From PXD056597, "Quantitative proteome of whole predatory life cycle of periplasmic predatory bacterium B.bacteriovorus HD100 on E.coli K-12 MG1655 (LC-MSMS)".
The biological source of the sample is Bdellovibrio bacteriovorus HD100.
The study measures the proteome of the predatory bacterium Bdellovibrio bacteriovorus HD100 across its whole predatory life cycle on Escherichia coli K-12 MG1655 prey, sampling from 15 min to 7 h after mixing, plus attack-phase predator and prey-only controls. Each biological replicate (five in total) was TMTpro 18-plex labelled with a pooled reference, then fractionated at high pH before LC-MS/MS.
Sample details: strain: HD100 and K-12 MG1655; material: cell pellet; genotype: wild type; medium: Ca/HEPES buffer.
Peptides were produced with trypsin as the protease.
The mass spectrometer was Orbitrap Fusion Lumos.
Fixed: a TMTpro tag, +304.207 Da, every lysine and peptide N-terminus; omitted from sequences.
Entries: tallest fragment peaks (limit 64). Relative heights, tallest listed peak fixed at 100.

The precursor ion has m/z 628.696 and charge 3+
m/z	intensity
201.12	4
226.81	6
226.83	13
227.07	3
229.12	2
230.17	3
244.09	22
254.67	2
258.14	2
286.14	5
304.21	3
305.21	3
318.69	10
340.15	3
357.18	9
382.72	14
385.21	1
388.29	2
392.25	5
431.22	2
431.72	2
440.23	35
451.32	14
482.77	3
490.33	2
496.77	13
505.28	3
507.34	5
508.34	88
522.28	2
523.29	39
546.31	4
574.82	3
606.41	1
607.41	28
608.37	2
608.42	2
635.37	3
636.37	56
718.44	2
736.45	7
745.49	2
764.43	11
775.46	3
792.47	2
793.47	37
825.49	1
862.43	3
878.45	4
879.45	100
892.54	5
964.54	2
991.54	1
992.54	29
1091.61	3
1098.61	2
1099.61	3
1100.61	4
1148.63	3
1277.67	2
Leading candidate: SMIQDLVGEVGK (confident)
Modifications: only the fixed ones; Elemental formula: C70[13C]14H144N16[15N]4O25S; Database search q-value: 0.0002; Protein: Acetylornithine/succinyldiaminopimelate aminotransferase (argD, Q6MRF9); Residues: 17-28; Organism: Bdellovibrio bacteriovorus; Residues the ladder does not order: none
What each peak is:
- internal DL-CO, 201.12
- internal DL, 229.12
- internal QD, 244.09
- y2 2+, 254.67
- internal VGE, 286.14
- y3 2+, 304.21
- tag ion, 305.21
- internal IQD, 357.18
- internal DLVG, 385.21
- b1, 392.25
- y1, 451.32
- y2-H2O, 490.33
- b2-H2O, 505.28
- y2, 508.34
- b2, 523.29
- y3, 607.41
- b3, 636.37
- y4-H2O, 718.44
- y4, 736.45
- b4, 764.43
- y5-H2O, 775.46
- y5, 793.47
- b5-NH3, 862.43
- b5, 879.45
- y6, 892.54
- a6, 964.54
- b6, 992.54
- b7, 1091.61
- b8, 1148.63
- b9, 1277.67